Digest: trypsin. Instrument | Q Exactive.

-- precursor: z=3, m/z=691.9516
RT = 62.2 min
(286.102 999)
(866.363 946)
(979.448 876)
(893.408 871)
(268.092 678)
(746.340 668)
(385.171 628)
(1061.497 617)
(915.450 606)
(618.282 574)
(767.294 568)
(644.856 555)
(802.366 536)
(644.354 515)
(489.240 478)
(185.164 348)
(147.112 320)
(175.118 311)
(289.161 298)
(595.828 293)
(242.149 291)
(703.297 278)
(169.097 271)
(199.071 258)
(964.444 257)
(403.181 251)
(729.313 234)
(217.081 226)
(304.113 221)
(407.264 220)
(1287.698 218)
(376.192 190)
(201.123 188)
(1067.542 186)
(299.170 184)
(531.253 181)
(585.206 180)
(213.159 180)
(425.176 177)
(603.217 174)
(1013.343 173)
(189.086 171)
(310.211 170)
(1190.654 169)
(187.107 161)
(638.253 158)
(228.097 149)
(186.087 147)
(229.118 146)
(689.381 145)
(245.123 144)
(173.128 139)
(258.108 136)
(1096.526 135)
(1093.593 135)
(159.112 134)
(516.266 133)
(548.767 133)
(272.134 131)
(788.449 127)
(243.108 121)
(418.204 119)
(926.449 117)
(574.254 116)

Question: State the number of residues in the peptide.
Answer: Number of residues: 18.

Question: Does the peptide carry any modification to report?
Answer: Yes, the following: carbamidomethylation on C6 and carbamidomethylation on C9.

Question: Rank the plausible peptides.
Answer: {"EAGGQC[Carbamidomethyl]YSC[Carbamidomethyl]PAFQEAENR": 0.99}

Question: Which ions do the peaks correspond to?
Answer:
175.12	y1
289.16	y2
418.20	y3
489.24	y4
245.12	y4++
618.28	y5
746.34	y6
893.41	y7
964.44	y8
1061.50	y9
531.25	y9++
258.11	b3
603.22	b6
1013.34	b9
272.13	y2-NH3
729.31	y6-NH3
425.18	b5-H2O
585.21	b6-H2O
186.09	AGG internal
243.11	GGQ internal
Likely co-fragmented peptide: LQGWQGNPPPAHVGSSPTLK/3 at m/z 691.03, with y1 147.11, b2 242.15, b3 299.17, y7 689.38, y8 788.45, y11 1093.59, y12 1190.65, y13 1287.70